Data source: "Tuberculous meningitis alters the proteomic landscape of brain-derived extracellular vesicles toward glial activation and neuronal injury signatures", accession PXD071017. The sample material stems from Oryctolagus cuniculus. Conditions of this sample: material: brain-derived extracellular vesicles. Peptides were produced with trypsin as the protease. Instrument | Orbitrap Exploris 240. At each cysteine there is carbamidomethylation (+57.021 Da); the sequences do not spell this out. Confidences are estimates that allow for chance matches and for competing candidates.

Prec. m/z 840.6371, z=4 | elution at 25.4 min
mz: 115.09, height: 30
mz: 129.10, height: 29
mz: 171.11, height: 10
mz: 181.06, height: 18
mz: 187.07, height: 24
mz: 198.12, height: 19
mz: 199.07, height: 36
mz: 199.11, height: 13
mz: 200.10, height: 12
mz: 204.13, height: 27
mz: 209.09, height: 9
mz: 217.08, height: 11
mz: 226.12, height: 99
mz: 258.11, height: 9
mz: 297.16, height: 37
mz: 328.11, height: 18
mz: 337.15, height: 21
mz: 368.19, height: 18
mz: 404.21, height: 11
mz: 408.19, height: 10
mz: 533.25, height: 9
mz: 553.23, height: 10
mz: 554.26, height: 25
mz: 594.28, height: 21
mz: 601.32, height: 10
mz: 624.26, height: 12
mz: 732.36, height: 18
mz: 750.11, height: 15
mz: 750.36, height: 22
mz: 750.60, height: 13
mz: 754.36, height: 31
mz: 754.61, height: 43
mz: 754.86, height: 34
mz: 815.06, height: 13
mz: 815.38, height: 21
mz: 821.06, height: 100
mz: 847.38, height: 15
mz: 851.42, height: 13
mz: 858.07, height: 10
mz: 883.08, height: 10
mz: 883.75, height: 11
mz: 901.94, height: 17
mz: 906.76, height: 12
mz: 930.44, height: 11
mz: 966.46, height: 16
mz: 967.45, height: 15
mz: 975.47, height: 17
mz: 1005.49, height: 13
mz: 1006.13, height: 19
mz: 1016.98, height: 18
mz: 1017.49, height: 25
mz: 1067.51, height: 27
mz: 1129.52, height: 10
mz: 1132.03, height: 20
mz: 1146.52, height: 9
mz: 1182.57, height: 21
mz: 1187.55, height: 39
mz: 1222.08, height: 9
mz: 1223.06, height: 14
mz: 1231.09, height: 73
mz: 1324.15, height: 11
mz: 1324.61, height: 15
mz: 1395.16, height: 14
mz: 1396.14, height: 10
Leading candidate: ESEPQAAGEPTETTETKEEKPDKDAQEAEGK - 99%
Elemental formula: C137H219N37O61; Calculated mass: 3358.5172 Da; Intensity explained: 77%; Precursor neutral mass: 3358.519 Da; Order not fixed by the main ion series: E1-S2, P4-Q5, G8-E9, K17-K20, P21-D22, A25-Q26, A28-E29, G30-K31
Labelled peaks: 129.10 (y1-H2O), 171.11 (int PT-CO), 187.07 (int GE), 198.12 (int PQ-CO), 199.07 (b2-H2O), 199.11 (int PT), 200.10 (int QA), 204.13 (y2), 217.08 (b2), 226.12 (int PQ), 258.11 (int QE), 297.16 (int PQA), 328.11 (b3-H2O), 368.19 (int PQAA), 404.21 (y4), 533.25 (y5), 553.23 (b5-H2O), 554.26 (int PQAAGE), 594.28 (y11^2), 624.26 (b6-H2O), 732.36 (y7), 754.36 (y28^4), 754.61 (y28^4 isotope), 754.86 (y28^4 2nd isotope), 821.06 (y22^3), 847.38 (y8), 851.42 (y15^2), 883.08 (y24^3), 901.94 (y16^2), 906.76 (y25^3), 930.44 (y26^3), 966.46 (y17^2), 975.47 (y9), 1005.49 (y28^3), 1016.98 (y18^2), 1017.49 (y18^2 isotope), 1067.51 (y19^2), 1132.03 (y20^2), 1182.57 (y21^2), 1187.55 (y11), 1222.08 (y22-H2O^2), 1231.09 (y22^2), 1395.16 (y26^2)